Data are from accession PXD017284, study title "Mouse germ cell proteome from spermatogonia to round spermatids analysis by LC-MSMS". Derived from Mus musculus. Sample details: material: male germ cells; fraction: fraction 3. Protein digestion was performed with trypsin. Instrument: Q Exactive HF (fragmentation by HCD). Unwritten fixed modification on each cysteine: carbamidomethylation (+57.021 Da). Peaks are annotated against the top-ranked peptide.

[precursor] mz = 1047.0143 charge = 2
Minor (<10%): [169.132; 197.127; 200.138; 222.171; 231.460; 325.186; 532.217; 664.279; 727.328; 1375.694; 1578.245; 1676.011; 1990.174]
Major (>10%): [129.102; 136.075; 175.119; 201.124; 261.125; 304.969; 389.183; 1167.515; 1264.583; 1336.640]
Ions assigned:
m/z 1167.515: y11
m/z 1264.583: y12
m/z 261.125: b2
m/z 389.183: b3
m/z 129.102: y1-18
m/z 197.127: b2-64
m/z 325.186: b3-64
m/z 136.075: Imm-Y
Suggested sequence: IM(ox)QLLDVPPGEESGGYMIK, tentative, 60%